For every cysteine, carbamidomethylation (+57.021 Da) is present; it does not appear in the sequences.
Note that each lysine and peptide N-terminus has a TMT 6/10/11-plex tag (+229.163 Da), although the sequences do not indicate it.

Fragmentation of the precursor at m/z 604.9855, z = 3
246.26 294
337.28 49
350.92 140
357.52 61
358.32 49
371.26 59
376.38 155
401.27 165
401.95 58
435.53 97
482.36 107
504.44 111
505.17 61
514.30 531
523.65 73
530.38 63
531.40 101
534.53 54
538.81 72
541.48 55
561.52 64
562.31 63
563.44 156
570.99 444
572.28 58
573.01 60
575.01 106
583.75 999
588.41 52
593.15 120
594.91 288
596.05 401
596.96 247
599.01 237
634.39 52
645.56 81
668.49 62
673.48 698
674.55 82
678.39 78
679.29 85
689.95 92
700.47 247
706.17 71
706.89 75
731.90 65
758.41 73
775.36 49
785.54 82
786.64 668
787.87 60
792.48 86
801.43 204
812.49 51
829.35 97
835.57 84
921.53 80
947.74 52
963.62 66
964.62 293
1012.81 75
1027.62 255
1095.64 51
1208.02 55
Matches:
#1 QSVELPETHQM[Oxidation]LR, 99%
PTMs: oxidation on M11
Protein match: Short-chain specific acyl-CoA dehydrogenase, mitochondrial (Acads, Q07417)
Taxon: Mus musculus
Precursor neutral mass: 1811.935 Da
Cleavage: one end was not made by the enzyme
Residues the ladder does not order: Q1-E4, P6-E7, M11-R13
Fragment annotation:
* 435.53 = y3 +M[Oxidation]LR
* 563.44 = y4 +Q
* 700.47 = y5 +H
* 350.92 = y5 2+
* 801.43 = y6 +T
* 401.27 = y6 2+
* 1027.62 = y8 +PE
* 514.30 = y8 2+
* 570.99 = y9 2+ +L
* 673.48 = b4
* 786.64 = b5 +L
* 689.95 = b10 2+
* 674.55 = b4 isotope

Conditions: Species sampled: Mus musculus. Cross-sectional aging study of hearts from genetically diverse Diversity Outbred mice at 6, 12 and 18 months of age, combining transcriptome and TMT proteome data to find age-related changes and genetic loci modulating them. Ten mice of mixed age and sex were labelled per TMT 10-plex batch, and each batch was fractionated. Recorded for this sample: strain: Diversity Outbred; material: heart; mixed in run: 10 mice of ages 6, 12 and 18 months, both sexes. Peptides were generated by digestion with trypsin. Recorded with CID fragmentation (instrument: Orbitrap Fusion). Fragment masses are of low resolution, good to about 0.5 m/z.